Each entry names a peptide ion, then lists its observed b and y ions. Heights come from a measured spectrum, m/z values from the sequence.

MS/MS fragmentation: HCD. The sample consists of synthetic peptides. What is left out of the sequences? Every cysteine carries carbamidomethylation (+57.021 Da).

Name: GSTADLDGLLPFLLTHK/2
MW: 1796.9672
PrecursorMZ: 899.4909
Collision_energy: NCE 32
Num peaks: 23
145.06 1 b2
147.11 3 y1
246.11 6 b3
284.17 16 y2
317.15 4 b4
385.22 26 y3
432.17 11 b5
498.30 16 y4
545.26 7 b6
611.39 10 y5
660.28 3 b7
717.30 5 b8
758.46 5 y6
830.39 7 b9
855.51 100 y7
943.47 3 b10
968.59 39 y8
1081.68 8 y9
1138.70 35 y10
1253.73 41 y11
1366.81 13 y12
1481.84 13 y13
1552.87 2 y14

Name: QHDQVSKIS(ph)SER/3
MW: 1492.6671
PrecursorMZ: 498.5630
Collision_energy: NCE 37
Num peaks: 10
175.12 100 y1
266.12 7 b2
304.16 16 y2
381.15 73 b3
391.19 59 y3
443.71 10 y7++
509.21 16 b4
558.19 28 y4
608.28 9 b5
660.29 38 b11++

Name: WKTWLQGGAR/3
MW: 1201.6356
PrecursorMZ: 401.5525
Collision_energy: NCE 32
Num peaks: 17
152.09 2 y3++
158.09 11 b2++
175.12 21 y1
180.60 2 y4++
246.16 5 y2
303.18 14 y3
315.18 6 b2
358.20 1 b5++
360.20 100 y4
416.23 7 b3
488.26 52 y5
508.79 2 y9++
601.34 12 y6
602.31 5 b4
715.39 1 b5
787.42 8 y7
888.47 5 y8

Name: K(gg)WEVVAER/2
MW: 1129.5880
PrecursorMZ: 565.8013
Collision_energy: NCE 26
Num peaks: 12
175.12 19 y1
304.16 12 y2
375.20 25 y3
429.22 22 b2
474.27 31 y4
558.27 22 b3
573.34 46 y5
657.34 12 b4
702.38 100 y6
756.40 10 b5
888.46 43 y7
956.48 7 b7

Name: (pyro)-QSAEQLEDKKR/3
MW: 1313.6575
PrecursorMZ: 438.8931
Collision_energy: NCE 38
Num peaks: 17
175.12 100 y1
199.07 23 b2
216.16 27 y3++
270.11 6 b3
273.67 24 y4++
303.21 54 y2
338.19 15 y5++
394.73 44 y6++
399.15 6 b4
431.31 94 y3
458.76 8 y7++
523.29 9 y8++
546.34 74 y4
558.80 6 y9++
675.38 77 y5
788.46 42 y6
916.52 6 y7

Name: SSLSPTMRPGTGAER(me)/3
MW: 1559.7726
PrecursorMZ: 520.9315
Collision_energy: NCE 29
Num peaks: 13
175.07 6 b2
189.13 2 y1
288.16 4 b3
375.19 5 b4
429.23 1 y8++
494.75 2 y9++
545.28 6 y10++
593.80 100 y11++
622.31 1 b13++
637.32 67 y12++
693.86 26 y13++
701.36 3 y7
737.38 3 y14++

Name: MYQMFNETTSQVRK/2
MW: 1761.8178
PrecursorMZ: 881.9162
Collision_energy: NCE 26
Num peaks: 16
295.11 18 b2
303.21 10 y2
423.17 100 b3
554.21 28 b4
617.37 17 y5
670.84 18 y11++
701.28 9 b5
718.42 8 y6
734.86 76 y12++
816.40 25 y13++
819.47 45 y7
948.51 30 y8
1062.55 82 y9
1209.62 75 y10
1340.66 50 y11
1468.72 8 y12

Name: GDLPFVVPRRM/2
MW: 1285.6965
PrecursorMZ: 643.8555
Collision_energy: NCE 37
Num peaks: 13
150.06 3 y1
173.06 3 b2
286.14 6 b3
306.16 7 y2
379.23 5 y6++
452.76 4 y7++
501.29 66 y8++
557.83 100 y9++
559.31 10 y4
658.38 6 y5
757.45 9 y6
904.52 12 y7
1001.57 19 y8